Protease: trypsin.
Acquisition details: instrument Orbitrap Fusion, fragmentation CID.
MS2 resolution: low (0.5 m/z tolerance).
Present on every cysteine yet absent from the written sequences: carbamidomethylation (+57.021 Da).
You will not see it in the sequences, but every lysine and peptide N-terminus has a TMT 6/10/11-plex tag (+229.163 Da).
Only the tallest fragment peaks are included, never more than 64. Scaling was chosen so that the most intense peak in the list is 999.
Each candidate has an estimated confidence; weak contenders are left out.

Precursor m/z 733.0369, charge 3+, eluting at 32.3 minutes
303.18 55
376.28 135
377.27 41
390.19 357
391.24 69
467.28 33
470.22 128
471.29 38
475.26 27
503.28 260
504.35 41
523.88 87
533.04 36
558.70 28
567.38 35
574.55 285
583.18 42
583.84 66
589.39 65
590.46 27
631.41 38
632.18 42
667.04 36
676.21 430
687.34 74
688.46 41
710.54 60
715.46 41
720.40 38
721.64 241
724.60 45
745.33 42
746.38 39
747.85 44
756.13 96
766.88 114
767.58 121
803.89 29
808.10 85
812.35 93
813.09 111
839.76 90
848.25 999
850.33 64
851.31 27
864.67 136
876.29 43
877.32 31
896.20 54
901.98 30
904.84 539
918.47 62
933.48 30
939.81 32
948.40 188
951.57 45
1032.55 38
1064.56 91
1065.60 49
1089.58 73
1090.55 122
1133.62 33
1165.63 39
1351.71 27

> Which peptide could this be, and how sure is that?
PNYDMTLTNACIALSQR 0.99

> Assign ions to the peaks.
303.18 [y2]; 390.19 [y3]; 391.24 [y3 iso1]; 503.28 [y4]; 504.35 [y4 iso1]; 567.38 [y10²⁺]; 631.41 [b9-H2O²⁺]; 676.21 [b10²⁺]; 687.34 [y6]; 688.46 [y6 iso1]; 756.13 [b11²⁺]; 812.35 [b12²⁺]; 848.25 [b13²⁺]; 850.33 [b5]; 851.31 [b5 iso1]; 904.84 [b14²⁺]; 918.47 [y8]; 933.48 [b6-H2O]; 948.40 [b15²⁺]; 951.57 [b6]; 1032.55 [y9]; 1064.56 [b7]; 1065.60 [b7 iso1]; 1133.62 [y10]; 1165.63 [b8]

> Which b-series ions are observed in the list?
b5, b6, b7, b8, b10, b11, b12, b13, b14 and b15.

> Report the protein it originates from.
Leukotriene A-4 hydrolase (LTA4H, P09960), residues 459 to 475.

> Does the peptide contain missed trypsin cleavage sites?
None were missed.

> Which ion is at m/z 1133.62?
m/z 1133.62 is due to y10, that is, the last 10 residues (TNACIALSQR), charge 1+.